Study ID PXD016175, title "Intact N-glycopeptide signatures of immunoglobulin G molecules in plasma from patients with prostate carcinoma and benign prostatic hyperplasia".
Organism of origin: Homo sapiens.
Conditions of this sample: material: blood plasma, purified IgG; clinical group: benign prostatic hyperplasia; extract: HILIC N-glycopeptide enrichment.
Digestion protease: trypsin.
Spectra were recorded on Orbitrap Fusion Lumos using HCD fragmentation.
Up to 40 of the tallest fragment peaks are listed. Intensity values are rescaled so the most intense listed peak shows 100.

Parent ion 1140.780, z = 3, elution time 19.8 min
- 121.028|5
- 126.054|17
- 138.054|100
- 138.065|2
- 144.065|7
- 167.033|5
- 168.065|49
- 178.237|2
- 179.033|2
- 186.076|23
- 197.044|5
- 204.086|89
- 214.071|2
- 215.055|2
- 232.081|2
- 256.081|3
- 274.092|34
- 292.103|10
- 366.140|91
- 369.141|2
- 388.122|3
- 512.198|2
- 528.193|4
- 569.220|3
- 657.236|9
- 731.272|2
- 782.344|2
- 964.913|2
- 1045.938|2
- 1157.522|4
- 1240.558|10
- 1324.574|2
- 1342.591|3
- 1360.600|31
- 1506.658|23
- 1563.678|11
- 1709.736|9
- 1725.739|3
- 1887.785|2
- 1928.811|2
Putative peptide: unassigned
Precursor neutral mass: 3419.318 Da